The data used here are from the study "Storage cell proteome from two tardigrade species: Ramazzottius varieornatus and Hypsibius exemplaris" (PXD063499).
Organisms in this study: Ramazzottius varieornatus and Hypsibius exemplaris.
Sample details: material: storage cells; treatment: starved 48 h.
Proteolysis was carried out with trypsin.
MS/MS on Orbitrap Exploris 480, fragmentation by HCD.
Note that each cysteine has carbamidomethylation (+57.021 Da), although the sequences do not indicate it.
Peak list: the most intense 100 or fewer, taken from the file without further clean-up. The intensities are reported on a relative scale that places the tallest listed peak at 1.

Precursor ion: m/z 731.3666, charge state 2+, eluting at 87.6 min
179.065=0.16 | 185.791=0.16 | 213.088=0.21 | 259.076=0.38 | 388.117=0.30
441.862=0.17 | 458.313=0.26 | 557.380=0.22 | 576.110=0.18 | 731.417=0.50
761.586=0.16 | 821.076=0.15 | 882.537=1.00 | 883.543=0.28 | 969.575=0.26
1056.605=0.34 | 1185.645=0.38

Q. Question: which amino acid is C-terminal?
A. Arginine [R].

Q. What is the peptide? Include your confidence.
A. EM(+15.99)ESSPDLVGILR
Posterior probability: 99%

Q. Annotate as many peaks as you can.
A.
ion	m/z
b2-CH4SO	213.088
b2-H2O	259.076
b3-H2O	388.117
y4	458.313
y5	557.380
y8	882.537
y8 isotope	883.543
y9	969.575
y10	1056.605
y11	1185.645

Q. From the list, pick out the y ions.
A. y4, y5, y8, y9, y10 and y11.

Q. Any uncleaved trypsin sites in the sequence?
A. No site was missed.

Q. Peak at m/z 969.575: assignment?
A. m/z 969.575 is labelled y9, which refers to the last 9 residues (SPDLVGILR), charge 1+.